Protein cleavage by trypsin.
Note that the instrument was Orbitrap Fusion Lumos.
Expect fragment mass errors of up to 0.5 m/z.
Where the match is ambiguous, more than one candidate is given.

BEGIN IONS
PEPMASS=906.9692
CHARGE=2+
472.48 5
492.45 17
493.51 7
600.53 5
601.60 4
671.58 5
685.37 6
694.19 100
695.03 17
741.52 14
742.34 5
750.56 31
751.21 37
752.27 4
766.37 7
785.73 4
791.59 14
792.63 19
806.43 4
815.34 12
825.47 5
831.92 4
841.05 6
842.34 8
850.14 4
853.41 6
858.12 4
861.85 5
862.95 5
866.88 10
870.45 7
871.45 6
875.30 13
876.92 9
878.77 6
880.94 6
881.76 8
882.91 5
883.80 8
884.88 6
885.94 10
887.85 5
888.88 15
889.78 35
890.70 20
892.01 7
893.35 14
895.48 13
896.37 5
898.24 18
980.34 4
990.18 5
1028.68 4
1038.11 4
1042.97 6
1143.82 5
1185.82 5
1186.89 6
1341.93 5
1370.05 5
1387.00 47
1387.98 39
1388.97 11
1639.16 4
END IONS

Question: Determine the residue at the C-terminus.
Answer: Arginine, R.

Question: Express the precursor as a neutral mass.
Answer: That works out to 1811.924 Da: (m/z − 1.00728) × 2.

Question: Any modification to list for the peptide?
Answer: Yes, this peptide has oxidation on M8.

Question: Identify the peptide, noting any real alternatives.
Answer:
* AIELPNNM(ox)ENAGAALIR | 99%

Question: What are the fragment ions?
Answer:
y13(2+) 694.19
y13 1387.00
y13 isotope 1387.98
y14(2+) 750.56
p-18(2+) 898.24
y14-18(2+) 741.52
y15(2+) 815.34
y7 671.58
y6 600.53
y4 472.48

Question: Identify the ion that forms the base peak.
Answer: m/z 694.19 = y13(2+); the last 13 residues (PNNMENAGAALIR), charge 2+.

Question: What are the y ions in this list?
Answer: y4, y6, y7, y13, y14 and y15.